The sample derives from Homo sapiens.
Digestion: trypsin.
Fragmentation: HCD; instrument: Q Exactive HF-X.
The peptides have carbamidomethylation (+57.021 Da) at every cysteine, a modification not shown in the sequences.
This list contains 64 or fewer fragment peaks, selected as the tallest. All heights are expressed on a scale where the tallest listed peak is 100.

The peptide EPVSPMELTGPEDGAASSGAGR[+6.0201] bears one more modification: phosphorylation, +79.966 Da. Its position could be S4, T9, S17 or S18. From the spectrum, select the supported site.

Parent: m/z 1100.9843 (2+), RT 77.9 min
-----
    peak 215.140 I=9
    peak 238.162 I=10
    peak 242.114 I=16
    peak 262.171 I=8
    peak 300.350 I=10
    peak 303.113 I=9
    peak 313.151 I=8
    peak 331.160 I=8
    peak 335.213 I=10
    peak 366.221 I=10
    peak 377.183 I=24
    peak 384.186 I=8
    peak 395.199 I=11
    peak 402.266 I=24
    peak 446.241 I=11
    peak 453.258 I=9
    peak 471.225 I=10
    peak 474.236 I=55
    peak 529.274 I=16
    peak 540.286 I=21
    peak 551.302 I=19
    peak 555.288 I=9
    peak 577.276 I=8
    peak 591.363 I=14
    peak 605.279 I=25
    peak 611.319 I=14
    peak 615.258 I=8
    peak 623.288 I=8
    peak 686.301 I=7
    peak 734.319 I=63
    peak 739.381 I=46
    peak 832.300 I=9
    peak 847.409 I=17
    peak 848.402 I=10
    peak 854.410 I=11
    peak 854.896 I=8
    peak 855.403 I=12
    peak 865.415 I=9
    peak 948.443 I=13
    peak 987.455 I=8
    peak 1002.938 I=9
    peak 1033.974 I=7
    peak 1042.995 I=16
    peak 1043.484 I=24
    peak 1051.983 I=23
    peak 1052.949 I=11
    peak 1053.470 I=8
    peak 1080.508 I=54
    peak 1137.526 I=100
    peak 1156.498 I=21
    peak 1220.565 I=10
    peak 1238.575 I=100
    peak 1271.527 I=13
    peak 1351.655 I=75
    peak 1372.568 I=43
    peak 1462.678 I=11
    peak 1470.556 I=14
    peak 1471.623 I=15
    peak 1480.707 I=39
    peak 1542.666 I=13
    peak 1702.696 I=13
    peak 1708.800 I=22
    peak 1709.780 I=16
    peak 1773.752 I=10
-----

Localization to S4 is in line with y(14) at 1238.575, y(15) at 1351.655 and y(16) at 1480.707; localization to T9 is not. The ion evidence from y(13) at 1137.526, y(14) at 1238.575 and y(15) at 1351.655 matches a modified S4 and not a modification on S17. On the basis of y(13) at 1137.526, y(14) at 1238.575 and y(15) at 1351.655, the site that fits is S4, not S18. The modification is on S4: EPVS[+79.9663]PMELTGPEDGAASSGAGR[+6.0201].

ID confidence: 99%
Interpreted peaks: 238.162 -> y(2), 366.221 -> y(4), 453.258 -> y(5), 540.286 -> y(6), 611.319 -> y(7), 739.381 -> y(9), 854.410 -> y(10), 1080.508 -> y(12), 1137.526 -> y(13), 1238.575 -> y(14), 1351.655 -> y(15), 1480.707 -> y(16), 1708.800 -> y(18), 854.896 -> y(18)++, 1220.565 -> y(14)-H2O, 1462.678 -> y(16)-H2O, 395.199 -> b(4)-H3PO4, 623.288 -> b(6)-H3PO4, 832.300 -> b(7)-H2O, 865.415 -> b(8)-H3PO4, 215.140 -> internal LT, 855.403 -> y(18)++ isotope